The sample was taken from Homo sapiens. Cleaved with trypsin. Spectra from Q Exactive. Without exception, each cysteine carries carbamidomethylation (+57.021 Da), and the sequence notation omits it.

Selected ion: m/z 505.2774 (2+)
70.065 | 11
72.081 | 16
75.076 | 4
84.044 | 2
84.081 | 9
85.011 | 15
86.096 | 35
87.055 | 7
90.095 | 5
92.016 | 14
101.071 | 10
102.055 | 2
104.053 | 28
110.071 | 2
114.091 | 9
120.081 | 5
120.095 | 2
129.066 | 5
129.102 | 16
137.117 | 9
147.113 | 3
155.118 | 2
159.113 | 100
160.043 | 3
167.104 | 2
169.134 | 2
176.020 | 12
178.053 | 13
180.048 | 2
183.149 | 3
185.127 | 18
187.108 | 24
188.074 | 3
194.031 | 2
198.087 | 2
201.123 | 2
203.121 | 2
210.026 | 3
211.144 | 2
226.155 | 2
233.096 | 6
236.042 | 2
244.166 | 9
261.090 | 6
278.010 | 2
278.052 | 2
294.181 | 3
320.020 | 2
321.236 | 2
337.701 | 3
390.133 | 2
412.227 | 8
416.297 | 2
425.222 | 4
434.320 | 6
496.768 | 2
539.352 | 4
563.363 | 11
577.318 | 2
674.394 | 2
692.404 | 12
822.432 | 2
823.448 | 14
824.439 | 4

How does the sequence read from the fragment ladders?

Taking the precursor at m/z 505.2774 with its charge of 2+, we get a neutral mass of 1008.540 Da.

The y ions, taken from the C-terminus, build up from water plus a proton (19.018):
y1 185.127: +166.109 = R(+10.01)
y2 321.236: +136.109 = K(+8.01)
y3 434.320: +113.084 = L/I
y4 563.363: +129.043 = E
y5 692.404: +129.041 = E
y6 823.448: +131.044 = M
Mass difference, last y ion to MH+: 186.10 = perhaps S + V (order unknown)

Sequence with mass gaps: (186.10 Da)MEELK[Label:13C(6)15N(2)]R[Label:13C(6)15N(4)]. I and L are not distinguished.

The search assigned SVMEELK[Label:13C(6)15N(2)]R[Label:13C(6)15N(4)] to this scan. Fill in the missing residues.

186.10: SV, 186.100 by calculation
The whole peptide comes to 1008.539 Da, against 1008.540 measured.

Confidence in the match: firm, 99%
Fragment ions:
159.113  a2
86.096  imm(L/I)
104.053  imm(M)
187.108  b2
185.127  y1
72.081  imm(V)
823.448  y6
692.404  y5
563.363  y4
412.227  y6 2+
261.090  internal-ME
434.320  y3
233.096  internal-ME-CO
337.701  y5-H2O 2+
390.133  internal-MEE
84.044  imm(E-H2O)
321.236  y2
496.768  precursor-NH3 2+
102.055  imm(E)
674.394  y5-H2O